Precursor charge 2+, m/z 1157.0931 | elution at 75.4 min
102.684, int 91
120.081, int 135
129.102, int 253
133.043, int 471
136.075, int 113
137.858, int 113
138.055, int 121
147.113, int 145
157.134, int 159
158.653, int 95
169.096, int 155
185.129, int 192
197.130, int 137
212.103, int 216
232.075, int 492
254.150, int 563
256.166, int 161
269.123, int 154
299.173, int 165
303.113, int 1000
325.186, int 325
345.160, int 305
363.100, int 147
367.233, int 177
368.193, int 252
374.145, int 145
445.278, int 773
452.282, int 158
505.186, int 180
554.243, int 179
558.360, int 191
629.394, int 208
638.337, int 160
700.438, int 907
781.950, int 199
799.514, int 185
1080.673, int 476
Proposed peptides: {"LAC(cam)AAGVSC(cam)DIDPALVAAIANLK": "very likely, 90%"}
PTMs: carbamidomethylation on C3 and carbamidomethylation on C9
Chemical formula: C99H169N27O32S2
Matched intensity: 58%
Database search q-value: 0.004
Protein match: Nck-associated protein 1-like (Nckap1l, Q8K1X4)
Observed mass: 2312.172 Da
Termini: one end was not made by the enzyme
Residues whose order the peaks leave open: L1-A2, A4-D12, P13-L15, A20-L22
Identified fragments: y1 147.113, y4 445.278, y5 558.360, y6 629.394, y7 700.438, y8 799.514, y11 1080.673, b2 185.129, b3 345.160, y1-H2O 129.102, a2 157.134, internal-AAI 256.166, internal-IAN 299.173, internal-AC(cam)A 303.113, internal-SC(cam)D 363.100, immonium C(cam) 133.043

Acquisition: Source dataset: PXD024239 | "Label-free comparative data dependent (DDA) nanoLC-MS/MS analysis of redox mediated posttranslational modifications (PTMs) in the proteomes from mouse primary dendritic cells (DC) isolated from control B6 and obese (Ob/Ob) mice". Species of origin: Mus musculus. The proteins had been digested by trypsin. Note that the instrument was Q Exactive HF.